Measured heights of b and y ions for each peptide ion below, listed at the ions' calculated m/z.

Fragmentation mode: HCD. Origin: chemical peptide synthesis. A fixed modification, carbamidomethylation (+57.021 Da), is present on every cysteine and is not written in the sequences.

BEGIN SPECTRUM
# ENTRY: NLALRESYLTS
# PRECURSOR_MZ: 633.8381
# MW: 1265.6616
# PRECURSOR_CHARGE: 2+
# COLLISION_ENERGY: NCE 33
#MZ,abundance,ion
106.050,11,y1
207.098,100,y2
228.134,48,b2
299.171,21,b3
320.182,3,y3
349.203,1,b6^2+
392.719,5,b7^2+
412.255,1,b4
474.251,3,b8^2+
530.793,1,b9^2+
568.357,6,b5
581.317,6,b10^2+
697.399,4,b6
784.431,22,b7
855.421,6,y7
947.495,81,b8
968.505,14,y8
1039.542,40,y9
1060.579,64,b9
1152.626,1,y10
1161.626,2,b10
END SPECTRUM

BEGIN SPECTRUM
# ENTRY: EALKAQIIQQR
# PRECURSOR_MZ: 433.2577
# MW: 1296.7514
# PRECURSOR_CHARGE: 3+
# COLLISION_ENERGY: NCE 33
#MZ,abundance,ion
175.119,21,y1
201.087,2,b2
216.122,1,y3^2+
272.664,3,y4^2+
303.178,17,y2
329.206,1,y5^2+
431.236,100,y3
492.801,7,y8^2+
544.320,58,y4
549.343,3,y9^2+
584.862,1,y10^2+
641.362,4,b6
657.404,14,y5
754.446,1,b7
785.463,5,y6
856.500,10,y7
984.595,1,y8
END SPECTRUM

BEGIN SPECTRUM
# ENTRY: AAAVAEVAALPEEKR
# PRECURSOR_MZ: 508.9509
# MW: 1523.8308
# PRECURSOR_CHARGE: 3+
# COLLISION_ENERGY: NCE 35
#MZ,abundance,ion
143.081,55,b2
175.119,11,y1
214.119,40,b3
303.214,15,y2
313.187,9,b4
329.680,21,y5^2+
384.224,2,b5
386.222,4,y6^2+
421.740,3,y7^2+
432.257,7,y3
457.259,10,y8^2+
506.793,10,y9^2+
513.267,5,b6
561.299,4,y4
571.314,5,y10^2+
606.833,12,y11^2+
612.335,5,b7
656.367,3,y12^2+
658.352,100,y5
683.372,2,b8
691.886,2,y13^2+
727.404,1,y14^2+
754.409,1,b9
771.436,24,y6
842.473,34,y7
913.510,46,y8
1012.579,15,y9
1141.621,4,y10
1212.658,4,y11
END SPECTRUM